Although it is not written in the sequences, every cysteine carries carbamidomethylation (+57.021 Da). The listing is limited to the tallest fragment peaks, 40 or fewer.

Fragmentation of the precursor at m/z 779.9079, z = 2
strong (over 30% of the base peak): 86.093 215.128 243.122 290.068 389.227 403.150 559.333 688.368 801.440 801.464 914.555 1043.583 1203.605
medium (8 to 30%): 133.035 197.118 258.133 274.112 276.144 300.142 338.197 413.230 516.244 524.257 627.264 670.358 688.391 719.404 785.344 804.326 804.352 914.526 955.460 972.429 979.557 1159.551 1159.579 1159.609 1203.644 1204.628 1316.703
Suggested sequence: ELLCELIEGILEK, probability 99%
Chemical formula: C69H119N15O23S
Calculated mass: 1557.8324 Da
Precursor mass error: -20.0 ppm
Cleavages seen: 7 of 12
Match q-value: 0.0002
Residues whose order the peaks leave open: E1-L2, G9-K13
Identified fragments: 559.333 y5, 688.391 y6, 801.464 y7, 914.555 y8, 1043.583 y9, 1203.644 y10, 1316.703 y11, 516.244 b4, 627.264 b5-H2O, 86.093 imm. L/I

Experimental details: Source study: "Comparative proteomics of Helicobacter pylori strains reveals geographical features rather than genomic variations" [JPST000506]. Recorded for this sample: organism: Helicobacter pylori. Proteins were digested with trypsin.